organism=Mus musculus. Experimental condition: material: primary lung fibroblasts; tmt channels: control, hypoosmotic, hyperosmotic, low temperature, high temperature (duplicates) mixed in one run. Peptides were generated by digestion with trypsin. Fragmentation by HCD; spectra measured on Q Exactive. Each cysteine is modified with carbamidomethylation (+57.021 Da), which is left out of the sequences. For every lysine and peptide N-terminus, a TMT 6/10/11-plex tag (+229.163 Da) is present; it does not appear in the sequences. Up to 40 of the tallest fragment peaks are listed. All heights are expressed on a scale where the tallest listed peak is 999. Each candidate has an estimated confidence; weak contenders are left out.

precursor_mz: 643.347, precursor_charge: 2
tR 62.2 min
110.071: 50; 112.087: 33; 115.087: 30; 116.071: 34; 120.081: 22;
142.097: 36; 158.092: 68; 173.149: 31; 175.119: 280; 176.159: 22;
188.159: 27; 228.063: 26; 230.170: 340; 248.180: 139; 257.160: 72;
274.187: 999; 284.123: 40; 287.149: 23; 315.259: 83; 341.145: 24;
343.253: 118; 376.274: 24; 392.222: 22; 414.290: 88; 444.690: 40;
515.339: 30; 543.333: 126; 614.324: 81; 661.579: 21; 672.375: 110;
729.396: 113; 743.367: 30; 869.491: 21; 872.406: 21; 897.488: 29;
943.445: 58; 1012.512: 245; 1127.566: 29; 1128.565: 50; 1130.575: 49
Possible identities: {"LAEEGPADVR": "99%"}
Molecular formula: C52[13C]4H93N14[15N]O19; Calculated monoisotopic mass: 1284.6877 Da; Matched intensity: 82%; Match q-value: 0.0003; Protein match: Protocadherin 7 (Pcdh7, A0A0A6YY83); Protein positions: 38-47; Taxon: Mus musculus; Order not fixed by the main ion series: P6-A7
Annotation: {"112.087": "imm(R-NH3)", "158.092": "y1-NH3", "175.119": "y1", "230.170": "whole tag", "257.160": "y2-NH3", "274.187": "y2", "284.123": "int(EGP)", "315.259": "a1", "341.145": "int(GPAD)", "343.253": "b1", "414.290": "b2", "515.339": "a3", "543.333": "b3", "614.324": "y6", "672.375": "b4", "729.396": "b5", "743.367": "y7", "869.491": "a7", "872.406": "y8", "897.488": "b7", "943.445": "y9", "1012.512": "b8"}